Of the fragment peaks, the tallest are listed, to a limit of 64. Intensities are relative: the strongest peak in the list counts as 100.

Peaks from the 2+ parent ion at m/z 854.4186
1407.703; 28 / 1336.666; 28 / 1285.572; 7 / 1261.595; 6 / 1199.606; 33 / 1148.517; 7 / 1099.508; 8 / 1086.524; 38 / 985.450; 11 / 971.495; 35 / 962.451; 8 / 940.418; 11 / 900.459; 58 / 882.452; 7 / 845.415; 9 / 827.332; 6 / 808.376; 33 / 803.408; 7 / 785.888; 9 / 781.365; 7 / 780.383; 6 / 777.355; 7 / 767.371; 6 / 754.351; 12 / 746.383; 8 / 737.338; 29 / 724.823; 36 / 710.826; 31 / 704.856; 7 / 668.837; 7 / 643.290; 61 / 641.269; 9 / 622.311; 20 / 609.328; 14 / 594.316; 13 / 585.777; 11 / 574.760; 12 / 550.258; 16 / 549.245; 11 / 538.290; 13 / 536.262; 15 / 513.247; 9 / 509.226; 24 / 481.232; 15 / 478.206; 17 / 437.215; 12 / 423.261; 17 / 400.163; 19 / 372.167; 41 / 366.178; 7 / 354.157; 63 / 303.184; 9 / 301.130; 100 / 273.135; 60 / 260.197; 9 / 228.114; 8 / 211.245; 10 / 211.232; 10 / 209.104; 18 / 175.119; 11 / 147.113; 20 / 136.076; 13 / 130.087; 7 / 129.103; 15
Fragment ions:
  147.113 y1 +K
  260.197 y2 +I
  423.261 y3 +Y
  538.290 y4 +D
  609.328 y5 +A
  746.383 y6 +H
  803.408 y7 +G
  900.459 y8 +P
  971.495 y9 +A
  1086.524 y10 +D
  1199.606 y11 +I
  1336.666 y12 +H
  668.837 y12(2+)
  1407.703 y13 +A
  785.888 y14(2+) +Y
  301.130 b2 +HY
  372.167 b3 +A
  509.226 b4 +H
  622.311 b5 +I
  737.338 b6 +D
  808.376 b7 +A
  962.451 b9 +PG
  1099.508 b10 +H
  550.258 b10(2+)
  585.777 b11(2+) +A
  1285.572 b12 +D
  643.290 b12(2+)
  724.823 b13(2+) +Y
  781.365 b14(2+) +I
  129.103 y1-H2O
  130.087 y1-NH3
  882.452 y8-H2O
  354.157 b3-H2O
  273.135 a2
  481.232 a4
  594.316 a5
  780.383 a7
  845.415 parent-H2O(2+)
  209.104 int(AH)
  366.178 int(HID)
  437.215 int(AHID)
  478.206 int(PGHAD)
  641.269 int(PGHADY)
  136.076 imm Y
Candidates, best first:
1) HYAHIDAPGHADYIK [99%]
Elemental formula: C78H110N22O22
Share of listed intensity explained: 82%
Cleavages seen: 14 of 14
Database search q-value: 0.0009
Measured neutral mass: 1706.823 Da
Residues whose order the peaks leave open: none

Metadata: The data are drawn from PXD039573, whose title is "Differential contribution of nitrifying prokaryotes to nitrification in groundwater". Conditions of this sample: material: groundwater filter biomass (0.2 µm); setting: karstic carbonate rock aquifer groundwater; extract: phenol-chloroform protein extract, in-gel tryptic digest. Protein digestion was performed with trypsin. For these measurements the instrument was Q Exactive HF and fragmentation was done by HCD.